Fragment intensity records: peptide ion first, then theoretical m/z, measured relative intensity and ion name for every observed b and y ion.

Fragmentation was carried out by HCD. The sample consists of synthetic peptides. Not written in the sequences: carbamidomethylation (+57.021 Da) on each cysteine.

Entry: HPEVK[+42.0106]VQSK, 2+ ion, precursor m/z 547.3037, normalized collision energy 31
* 147.113 1300 <y1>
* 234.145 2600 <y2>
* 235.119 3999 <b2>
* 317.171 1100 <b5^2+>
* 362.203 1000 <y3>
* 364.162 100 <b3>
* 366.706 200 <b6^2+>
* 461.272 1400 <y4>
* 463.230 200 <b4>
* 478.774 10000 <y8^2+>
* 631.377 1100 <y5>
* 633.336 1100 <b5>
* 730.446 2000 <y6>
* 732.404 1300 <b6>
* 859.488 2900 <y7>
* 860.462 1700 <b7>
* 947.495 500 <b8>
* 956.541 6602 <y8>

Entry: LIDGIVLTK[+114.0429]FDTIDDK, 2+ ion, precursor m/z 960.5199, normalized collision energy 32
* 147.113 1300 <y1>
* 227.175 1899 <b2>
* 262.140 2700 <y2>
* 342.202 1300 <b3>
* 377.167 3000 <y3>
* 399.224 8501 <b4>
* 490.251 900 <y4>
* 512.308 3101 <b5>
* 591.298 3301 <y5>
* 611.376 2100 <b6>
* 706.325 3101 <y6>
* 724.460 700 <b7>
* 853.394 5400 <y7>
* 1095.532 4800 <y8>
* 1196.579 8701 <y9>
* 1309.663 10000 <y10>
* 1408.732 8901 <y11>
* 1521.816 700 <y12>
* 1578.837 800 <y13>
* 1693.864 1500 <y14>

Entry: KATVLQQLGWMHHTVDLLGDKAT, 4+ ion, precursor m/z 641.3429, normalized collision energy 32
* 120.066 2321 <y1>
* 191.103 1250 <y2>
* 200.139 1607 <b2>
* 257.173 893 <b5^2+>
* 301.187 1250 <b3>
* 302.669 1250 <y6^2+>
* 319.198 3036 <y3>
* 321.203 6072 <b6^2+>
* 385.232 3391 <b7^2+>
* 400.255 7319 <b4>
* 434.225 893 <y4>
* 441.774 536 <b8^2+>
* 491.246 10000 <y5>
* 513.340 8391 <b5>
* 544.621 893 <b14^3+>
* 560.944 536 <y15^3+>
* 563.324 536 <b10^2+>
* 577.643 357 <b15^3+>
* 585.312 1071 <y11^2+>
* 598.638 536 <y16^3+>
* 604.330 4464 <y6>
* 615.986 4821 <b16^3+>
* 653.680 714 <b17^3+>
* 653.841 1964 <y12^2+>
* 697.374 357 <b12^2+>
* 717.414 1429 <y7>
* 719.361 1250 <y13^2+>
* 748.725 179 <b20^3+>
* 765.904 893 <b13^2+>
* 769.457 5715 <b7>
* 788.411 179 <y21^3+>
* 812.401 1250 <y14^2+>
* 816.427 714 <b14^2+>
* 832.441 2857 <y8>
* 840.912 6609 <y15^2+>
* 865.962 357 <b15^2+>
* 882.541 714 <b8>
* 897.454 2321 <y16^2+>
* 923.475 3215 <b16^2+>
* 931.509 357 <y9>
* 961.483 536 <y17^2+>
* 980.017 1250 <b17^2+>
* 1032.557 893 <y10>
* 1122.583 179 <b20^2+>
* 1169.616 893 <y11>

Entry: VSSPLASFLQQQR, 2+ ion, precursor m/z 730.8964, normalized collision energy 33
* 175.119 2100 <y1>
* 187.108 1700 <b2>
* 274.140 500 <b3>
* 303.178 1000 <y2>
* 371.193 300 <b4>
* 431.236 1700 <y3>
* 484.277 400 <b5>
* 559.295 3201 <y4>
* 594.330 5698 <y10^2+>
* 637.846 1000 <y11^2+>
* 672.379 3701 <y5>
* 819.447 4099 <y6>
* 906.479 10000 <y7>
* 977.516 9302 <y8>
* 1090.600 2700 <y9>
* 1158.615 700 <b11>
* 1187.653 3301 <y10>
* 1274.685 1300 <y11>

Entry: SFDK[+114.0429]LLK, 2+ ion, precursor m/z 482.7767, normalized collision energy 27
* 147.113 2500 <y1>
* 235.108 2100 <b2>
* 260.197 1600 <y2>
* 350.135 400 <b3>
* 365.727 200 <y5^2+>
* 373.281 900 <y3>
* 439.261 1400 <y6^2+>
* 592.273 400 <b4>
* 615.419 1500 <y4>
* 705.357 900 <b5>
* 730.446 10000 <y5>
* 818.441 1100 <b6>
* 877.514 500 <y6>

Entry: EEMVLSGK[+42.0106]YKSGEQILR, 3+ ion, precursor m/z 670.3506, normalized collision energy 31
* 175.119 600 <y1>
* 259.092 2000 <b2>
* 288.203 200 <y2>
* 390.133 800 <b3>
* 465.772 300 <y8^2+>
* 489.201 200 <b4>
* 529.346 400 <y4>
* 547.304 400 <y9^2+>
* 632.356 700 <y10^2+>
* 660.867 2700 <y11^2+>
* 704.383 8101 <y12^2+>
* 715.410 900 <y6>
* 760.925 10000 <y13^2+>
* 802.442 2900 <y7>
* 810.459 3201 <y14^2+>
* 875.980 2400 <y15^2+>
* 930.537 1600 <y8>
* 940.501 300 <y16^2+>
* 1093.600 1700 <y9>
* 1320.727 100 <y11>
* 1407.759 300 <y12>